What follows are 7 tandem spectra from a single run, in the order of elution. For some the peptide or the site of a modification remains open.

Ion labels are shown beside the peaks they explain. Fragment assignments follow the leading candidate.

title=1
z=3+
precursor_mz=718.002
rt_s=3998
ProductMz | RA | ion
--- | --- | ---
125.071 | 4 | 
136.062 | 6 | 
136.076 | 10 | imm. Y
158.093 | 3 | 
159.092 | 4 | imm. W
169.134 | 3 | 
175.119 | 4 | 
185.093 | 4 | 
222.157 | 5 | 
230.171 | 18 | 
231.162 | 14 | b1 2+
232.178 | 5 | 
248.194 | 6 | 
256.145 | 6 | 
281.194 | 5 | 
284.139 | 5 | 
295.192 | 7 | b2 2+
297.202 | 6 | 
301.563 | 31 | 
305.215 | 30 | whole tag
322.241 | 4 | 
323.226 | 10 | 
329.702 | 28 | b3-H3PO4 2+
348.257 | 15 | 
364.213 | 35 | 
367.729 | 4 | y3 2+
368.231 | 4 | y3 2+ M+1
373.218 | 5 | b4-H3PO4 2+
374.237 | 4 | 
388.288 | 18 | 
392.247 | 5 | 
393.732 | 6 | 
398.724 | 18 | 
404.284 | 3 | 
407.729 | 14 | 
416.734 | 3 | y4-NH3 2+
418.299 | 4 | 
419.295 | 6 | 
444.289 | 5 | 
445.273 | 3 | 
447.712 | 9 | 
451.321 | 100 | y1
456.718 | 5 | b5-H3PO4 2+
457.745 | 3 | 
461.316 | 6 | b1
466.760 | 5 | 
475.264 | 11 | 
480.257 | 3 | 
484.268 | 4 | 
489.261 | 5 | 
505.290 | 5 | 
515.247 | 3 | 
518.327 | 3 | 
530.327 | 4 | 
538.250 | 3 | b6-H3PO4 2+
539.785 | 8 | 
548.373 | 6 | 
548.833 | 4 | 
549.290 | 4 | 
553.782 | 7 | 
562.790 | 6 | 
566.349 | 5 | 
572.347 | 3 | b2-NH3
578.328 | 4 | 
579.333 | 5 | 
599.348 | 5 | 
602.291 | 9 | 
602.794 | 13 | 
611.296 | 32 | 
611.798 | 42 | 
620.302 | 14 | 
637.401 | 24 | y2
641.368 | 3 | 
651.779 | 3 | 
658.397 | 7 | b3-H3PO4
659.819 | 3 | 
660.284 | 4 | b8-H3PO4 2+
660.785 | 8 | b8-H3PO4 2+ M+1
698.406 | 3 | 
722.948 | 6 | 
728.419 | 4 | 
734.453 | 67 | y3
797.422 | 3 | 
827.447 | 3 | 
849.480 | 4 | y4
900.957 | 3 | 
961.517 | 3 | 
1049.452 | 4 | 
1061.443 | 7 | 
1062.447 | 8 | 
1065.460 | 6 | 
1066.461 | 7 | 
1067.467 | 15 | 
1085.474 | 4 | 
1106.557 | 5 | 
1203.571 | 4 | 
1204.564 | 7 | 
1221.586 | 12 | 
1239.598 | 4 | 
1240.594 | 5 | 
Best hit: [TMTpro]-RQS[Phospho]SS[Phospho]YEDPWK[TMTpro] picked at isotope +1 [0.55] or [TMTpro]-RQS[Phospho]SSY[Phospho]EDPWK[TMTpro] picked at isotope +1 [0.35]

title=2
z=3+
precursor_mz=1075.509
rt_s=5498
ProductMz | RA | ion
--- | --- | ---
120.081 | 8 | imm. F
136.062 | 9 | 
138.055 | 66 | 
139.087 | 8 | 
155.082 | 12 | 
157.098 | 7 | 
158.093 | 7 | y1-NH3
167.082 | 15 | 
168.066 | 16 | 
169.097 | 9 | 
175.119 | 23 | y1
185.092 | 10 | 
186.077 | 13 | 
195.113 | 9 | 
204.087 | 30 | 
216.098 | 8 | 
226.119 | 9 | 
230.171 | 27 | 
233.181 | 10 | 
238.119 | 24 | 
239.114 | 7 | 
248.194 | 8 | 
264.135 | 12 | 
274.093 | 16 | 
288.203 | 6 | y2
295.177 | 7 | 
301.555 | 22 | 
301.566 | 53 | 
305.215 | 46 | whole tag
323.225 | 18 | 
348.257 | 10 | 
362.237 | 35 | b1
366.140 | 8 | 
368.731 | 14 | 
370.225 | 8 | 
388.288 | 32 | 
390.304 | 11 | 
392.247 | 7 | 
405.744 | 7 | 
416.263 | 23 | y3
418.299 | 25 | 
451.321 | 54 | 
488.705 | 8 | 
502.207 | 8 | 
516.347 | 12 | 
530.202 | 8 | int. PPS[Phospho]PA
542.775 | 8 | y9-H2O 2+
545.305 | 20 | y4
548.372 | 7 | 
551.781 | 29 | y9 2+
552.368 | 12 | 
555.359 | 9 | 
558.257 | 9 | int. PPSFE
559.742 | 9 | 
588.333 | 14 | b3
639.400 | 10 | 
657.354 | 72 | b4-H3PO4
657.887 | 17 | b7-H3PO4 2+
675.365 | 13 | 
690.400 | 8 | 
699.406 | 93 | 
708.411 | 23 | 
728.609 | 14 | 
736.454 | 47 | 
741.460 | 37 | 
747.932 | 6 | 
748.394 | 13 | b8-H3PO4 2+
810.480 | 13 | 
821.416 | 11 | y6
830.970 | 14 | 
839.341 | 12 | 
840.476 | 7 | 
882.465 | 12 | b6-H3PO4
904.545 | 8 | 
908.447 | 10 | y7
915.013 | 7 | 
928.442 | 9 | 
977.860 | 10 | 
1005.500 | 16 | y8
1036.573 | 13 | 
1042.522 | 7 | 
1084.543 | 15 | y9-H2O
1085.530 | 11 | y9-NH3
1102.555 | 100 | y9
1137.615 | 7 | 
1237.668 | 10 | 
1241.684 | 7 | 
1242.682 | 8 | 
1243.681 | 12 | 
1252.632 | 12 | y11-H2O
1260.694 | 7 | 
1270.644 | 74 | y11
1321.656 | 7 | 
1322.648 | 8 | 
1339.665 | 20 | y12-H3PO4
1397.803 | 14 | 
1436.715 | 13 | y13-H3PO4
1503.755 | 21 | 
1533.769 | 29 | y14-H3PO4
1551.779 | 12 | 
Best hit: [TMTpro]-GPES[Phospho]PQK[TMTpro]T[Phospho]PPS[Phospho]PAPPSFEEQLR [0.50] or none of these [0.50]

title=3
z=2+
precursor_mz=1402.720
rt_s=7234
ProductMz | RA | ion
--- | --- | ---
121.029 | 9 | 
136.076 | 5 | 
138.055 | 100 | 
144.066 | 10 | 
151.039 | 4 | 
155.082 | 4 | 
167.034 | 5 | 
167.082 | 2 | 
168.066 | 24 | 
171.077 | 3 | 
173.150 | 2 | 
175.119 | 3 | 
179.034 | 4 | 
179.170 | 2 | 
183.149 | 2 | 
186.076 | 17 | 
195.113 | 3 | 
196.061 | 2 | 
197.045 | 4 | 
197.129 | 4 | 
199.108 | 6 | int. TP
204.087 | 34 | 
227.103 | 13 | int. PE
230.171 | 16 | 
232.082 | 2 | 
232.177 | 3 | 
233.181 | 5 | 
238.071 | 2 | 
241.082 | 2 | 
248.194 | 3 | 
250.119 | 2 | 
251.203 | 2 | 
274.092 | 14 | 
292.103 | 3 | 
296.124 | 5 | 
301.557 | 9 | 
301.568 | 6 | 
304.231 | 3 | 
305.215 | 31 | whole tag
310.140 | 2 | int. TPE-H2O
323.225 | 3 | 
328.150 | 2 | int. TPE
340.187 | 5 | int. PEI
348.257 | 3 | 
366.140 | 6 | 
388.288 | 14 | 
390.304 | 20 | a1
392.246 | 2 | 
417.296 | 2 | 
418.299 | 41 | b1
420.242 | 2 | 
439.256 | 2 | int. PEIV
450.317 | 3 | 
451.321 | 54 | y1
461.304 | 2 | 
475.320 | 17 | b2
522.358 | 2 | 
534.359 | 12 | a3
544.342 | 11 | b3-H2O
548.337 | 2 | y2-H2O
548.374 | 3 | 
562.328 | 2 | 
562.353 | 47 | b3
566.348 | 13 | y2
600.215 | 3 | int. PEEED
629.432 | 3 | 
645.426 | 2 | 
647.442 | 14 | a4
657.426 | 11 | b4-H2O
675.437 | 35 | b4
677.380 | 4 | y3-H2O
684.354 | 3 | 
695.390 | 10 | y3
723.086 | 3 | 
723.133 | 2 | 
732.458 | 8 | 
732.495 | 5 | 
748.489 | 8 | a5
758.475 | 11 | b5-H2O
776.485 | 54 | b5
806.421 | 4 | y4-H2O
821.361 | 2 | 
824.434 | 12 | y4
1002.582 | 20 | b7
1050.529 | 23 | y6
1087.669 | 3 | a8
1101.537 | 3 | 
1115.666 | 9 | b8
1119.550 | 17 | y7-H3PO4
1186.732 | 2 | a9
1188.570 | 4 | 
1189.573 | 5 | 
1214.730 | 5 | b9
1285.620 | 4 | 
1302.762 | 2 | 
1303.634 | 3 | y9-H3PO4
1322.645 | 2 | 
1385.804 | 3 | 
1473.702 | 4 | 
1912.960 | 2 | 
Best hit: [TMTpro]-LGSLTPEIVSTPSS[Phospho]PEEEDK[TMTpro] picked at isotope +1 [0.55] or [TMTpro]-LGSLTPEIVST[Phospho]PSSPEEEDK[TMTpro] picked at isotope +1 [0.25] or [TMTpro]-LGSLTPEIVSTPS[Phospho]SPEEEDK[TMTpro] picked at isotope +1 [0.10] or [TMTpro]-LGSLTPEIVS[Phospho]TPSSPEEEDK[TMTpro] picked at isotope +1 [0.10]

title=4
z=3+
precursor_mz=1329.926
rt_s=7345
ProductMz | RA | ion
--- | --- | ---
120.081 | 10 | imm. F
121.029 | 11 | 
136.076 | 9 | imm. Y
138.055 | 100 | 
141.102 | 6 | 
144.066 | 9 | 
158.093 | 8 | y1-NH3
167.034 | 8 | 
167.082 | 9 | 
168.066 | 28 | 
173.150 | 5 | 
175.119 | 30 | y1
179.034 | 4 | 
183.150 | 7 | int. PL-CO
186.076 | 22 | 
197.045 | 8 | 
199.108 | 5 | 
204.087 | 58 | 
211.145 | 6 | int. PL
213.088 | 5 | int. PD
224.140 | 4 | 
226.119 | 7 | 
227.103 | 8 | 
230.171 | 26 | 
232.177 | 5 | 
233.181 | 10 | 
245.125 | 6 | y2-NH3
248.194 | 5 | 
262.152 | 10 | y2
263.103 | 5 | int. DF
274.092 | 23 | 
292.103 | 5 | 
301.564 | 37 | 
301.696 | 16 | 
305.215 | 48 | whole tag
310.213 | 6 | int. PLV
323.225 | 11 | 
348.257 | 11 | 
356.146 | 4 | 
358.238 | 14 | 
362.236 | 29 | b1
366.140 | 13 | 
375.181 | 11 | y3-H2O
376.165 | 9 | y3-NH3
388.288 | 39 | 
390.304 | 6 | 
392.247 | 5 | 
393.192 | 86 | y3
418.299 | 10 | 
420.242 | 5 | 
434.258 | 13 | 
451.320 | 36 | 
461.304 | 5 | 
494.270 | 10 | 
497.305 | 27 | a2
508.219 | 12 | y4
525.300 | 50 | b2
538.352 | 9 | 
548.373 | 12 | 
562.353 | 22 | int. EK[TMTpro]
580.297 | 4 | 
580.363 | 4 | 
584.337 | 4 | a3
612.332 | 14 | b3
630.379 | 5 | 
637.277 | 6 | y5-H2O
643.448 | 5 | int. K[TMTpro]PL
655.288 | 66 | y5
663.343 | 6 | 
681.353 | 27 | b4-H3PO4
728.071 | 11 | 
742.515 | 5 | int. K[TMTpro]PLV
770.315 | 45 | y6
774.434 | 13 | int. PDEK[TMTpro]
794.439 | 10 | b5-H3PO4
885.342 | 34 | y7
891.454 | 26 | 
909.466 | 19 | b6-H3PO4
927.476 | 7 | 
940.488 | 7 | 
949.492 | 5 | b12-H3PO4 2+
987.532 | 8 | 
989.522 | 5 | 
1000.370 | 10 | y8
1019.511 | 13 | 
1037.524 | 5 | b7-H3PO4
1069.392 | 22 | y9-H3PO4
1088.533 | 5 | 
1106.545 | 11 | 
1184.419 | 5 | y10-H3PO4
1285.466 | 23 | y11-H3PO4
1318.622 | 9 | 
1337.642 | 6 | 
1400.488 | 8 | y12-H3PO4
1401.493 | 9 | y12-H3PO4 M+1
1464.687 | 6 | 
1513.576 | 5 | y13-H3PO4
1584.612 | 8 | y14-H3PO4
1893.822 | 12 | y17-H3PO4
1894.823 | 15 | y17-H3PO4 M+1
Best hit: [TMTpro]-GYSS[Phospho]LDQSPDEK[TMTpro]PLVALDTDS[Phospho]DDDFDMSR picked at isotope +1 [0.50] or [TMTpro]-GYSSLDQS[Phospho]PDEK[TMTpro]PLVALDTDS[Phospho]DDDFDMSR picked at isotope +1 [0.45]

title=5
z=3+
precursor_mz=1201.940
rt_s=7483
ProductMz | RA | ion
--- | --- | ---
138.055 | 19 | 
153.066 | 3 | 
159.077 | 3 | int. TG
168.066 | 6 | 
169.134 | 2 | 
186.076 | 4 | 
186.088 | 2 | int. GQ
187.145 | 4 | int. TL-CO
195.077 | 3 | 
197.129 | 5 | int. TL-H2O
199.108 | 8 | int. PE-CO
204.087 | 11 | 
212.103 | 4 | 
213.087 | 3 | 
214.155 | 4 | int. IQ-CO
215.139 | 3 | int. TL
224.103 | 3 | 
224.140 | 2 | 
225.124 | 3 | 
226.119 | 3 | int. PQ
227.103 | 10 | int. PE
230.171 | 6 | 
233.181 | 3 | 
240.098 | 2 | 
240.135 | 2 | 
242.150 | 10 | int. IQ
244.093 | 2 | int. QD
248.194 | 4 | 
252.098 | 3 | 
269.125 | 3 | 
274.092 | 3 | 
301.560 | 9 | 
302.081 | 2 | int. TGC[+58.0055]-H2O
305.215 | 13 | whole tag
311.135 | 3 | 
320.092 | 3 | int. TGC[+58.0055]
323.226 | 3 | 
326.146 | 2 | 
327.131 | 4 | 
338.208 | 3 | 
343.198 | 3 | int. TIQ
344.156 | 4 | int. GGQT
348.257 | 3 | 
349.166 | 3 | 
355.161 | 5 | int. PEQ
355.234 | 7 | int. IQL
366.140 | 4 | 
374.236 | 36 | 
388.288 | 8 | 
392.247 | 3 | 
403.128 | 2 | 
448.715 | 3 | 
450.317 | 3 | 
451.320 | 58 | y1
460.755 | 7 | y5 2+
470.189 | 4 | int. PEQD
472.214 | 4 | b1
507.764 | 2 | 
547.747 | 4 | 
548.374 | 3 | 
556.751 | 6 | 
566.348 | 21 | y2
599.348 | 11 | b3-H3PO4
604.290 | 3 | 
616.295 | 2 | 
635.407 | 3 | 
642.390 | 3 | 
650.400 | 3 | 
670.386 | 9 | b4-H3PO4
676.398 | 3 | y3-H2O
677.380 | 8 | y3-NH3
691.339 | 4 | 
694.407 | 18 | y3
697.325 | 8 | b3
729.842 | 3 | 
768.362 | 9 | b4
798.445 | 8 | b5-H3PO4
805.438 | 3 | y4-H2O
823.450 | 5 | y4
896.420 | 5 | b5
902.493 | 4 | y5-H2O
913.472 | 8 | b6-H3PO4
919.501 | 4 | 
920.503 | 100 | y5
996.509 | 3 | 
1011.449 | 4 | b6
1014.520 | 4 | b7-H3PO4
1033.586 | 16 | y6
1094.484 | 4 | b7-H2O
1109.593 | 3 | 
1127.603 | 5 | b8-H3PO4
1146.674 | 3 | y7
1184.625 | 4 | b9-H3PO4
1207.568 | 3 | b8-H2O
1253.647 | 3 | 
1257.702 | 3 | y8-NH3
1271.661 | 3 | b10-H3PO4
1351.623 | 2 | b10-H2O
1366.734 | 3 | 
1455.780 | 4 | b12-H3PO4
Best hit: [+304.2071]-S[+79.9663]PQAQDTLGSLAGGQTGC[+58.0055]TIQLLPEQDK[+304.2071] picked at isotope +1 [0.90]

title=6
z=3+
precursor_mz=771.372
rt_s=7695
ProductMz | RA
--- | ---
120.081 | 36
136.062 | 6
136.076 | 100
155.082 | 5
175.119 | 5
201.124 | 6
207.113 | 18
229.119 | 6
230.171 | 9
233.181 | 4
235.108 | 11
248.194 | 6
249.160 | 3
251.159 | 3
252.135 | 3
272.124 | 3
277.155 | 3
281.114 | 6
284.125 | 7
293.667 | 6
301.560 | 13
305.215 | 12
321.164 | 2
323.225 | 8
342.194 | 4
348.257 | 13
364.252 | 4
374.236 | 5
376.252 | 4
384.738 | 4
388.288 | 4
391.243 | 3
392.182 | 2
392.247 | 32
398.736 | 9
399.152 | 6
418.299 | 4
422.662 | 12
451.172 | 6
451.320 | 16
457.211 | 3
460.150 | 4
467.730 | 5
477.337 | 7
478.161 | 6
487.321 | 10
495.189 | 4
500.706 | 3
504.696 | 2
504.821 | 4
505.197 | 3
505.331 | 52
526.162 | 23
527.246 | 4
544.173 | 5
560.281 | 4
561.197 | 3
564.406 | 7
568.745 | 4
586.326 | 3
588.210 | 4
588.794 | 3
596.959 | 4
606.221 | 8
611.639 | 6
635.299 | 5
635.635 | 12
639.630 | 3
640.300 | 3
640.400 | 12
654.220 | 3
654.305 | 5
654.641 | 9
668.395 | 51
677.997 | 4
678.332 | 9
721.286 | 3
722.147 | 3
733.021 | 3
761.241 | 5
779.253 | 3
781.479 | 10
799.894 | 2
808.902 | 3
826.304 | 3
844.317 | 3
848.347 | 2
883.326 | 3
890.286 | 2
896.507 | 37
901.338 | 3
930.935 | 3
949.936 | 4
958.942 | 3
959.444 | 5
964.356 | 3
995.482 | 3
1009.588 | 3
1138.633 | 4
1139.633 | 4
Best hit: unassigned

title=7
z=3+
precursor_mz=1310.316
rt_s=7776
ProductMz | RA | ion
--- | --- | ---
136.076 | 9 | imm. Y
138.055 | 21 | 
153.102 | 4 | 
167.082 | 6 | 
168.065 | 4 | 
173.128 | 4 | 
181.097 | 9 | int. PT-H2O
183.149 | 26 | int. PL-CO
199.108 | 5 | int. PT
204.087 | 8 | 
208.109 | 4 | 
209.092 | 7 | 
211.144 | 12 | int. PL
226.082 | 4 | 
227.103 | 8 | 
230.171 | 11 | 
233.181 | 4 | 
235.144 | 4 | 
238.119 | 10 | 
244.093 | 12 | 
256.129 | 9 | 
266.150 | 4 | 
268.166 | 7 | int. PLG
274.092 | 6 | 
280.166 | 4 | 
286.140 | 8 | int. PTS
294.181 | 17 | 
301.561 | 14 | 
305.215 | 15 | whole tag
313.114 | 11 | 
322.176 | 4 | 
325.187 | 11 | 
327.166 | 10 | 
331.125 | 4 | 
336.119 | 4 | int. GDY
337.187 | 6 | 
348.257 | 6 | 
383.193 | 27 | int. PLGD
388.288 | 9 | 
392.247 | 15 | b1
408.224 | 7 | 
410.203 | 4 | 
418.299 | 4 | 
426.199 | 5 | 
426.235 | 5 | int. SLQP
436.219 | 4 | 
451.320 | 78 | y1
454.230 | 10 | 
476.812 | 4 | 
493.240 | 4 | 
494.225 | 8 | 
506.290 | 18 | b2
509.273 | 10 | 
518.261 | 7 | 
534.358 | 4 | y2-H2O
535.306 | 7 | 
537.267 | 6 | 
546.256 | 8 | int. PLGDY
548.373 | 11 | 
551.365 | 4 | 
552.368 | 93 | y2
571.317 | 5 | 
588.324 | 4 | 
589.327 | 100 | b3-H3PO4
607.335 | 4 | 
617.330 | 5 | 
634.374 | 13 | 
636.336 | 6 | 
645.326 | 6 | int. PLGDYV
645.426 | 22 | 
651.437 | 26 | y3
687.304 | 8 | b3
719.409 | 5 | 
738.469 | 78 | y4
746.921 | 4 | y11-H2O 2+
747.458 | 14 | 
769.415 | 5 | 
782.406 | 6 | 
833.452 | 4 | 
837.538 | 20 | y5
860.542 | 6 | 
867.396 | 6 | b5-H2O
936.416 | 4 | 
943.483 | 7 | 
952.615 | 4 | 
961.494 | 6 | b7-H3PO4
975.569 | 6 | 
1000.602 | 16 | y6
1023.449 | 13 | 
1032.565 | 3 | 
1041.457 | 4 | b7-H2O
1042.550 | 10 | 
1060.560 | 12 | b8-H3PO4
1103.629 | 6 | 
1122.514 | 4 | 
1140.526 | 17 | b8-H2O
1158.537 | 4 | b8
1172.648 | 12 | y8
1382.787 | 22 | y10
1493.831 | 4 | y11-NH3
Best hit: [TMTpro]-SNT[Phospho]PTSSVPS[Phospho]AAVTPLN[Deamidated]ESLQPLGDYVSVTK[TMTpro] [0.45] or [TMTpro]-SNT[Phospho]PTSSVPSAAVT[Phospho]PLNESLQPLGDYVSVTK[TMTpro] picked at isotope +1 [0.20] or [TMTpro]-SNT[Phospho]PTSSVPS[Phospho]AAVTPLNESLQ[Deamidated]PLGDYVSVTK[TMTpro] [0.10] or [TMTpro]-SNT[Phospho]PTSSVPS[Phospho]AAVTPLNESLQPLGDYVSVTK[TMTpro] picked at isotope +1 [0.05] or none of these [0.20]

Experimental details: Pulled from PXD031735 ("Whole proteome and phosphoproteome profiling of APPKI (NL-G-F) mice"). The biological material was derived from Mus musculus. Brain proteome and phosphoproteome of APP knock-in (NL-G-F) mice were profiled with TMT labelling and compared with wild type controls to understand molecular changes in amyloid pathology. Recorded for this sample: material: brain. Cleaved with trypsin. Fragmentation was carried out by HCD, with Q Exactive HF as the instrument.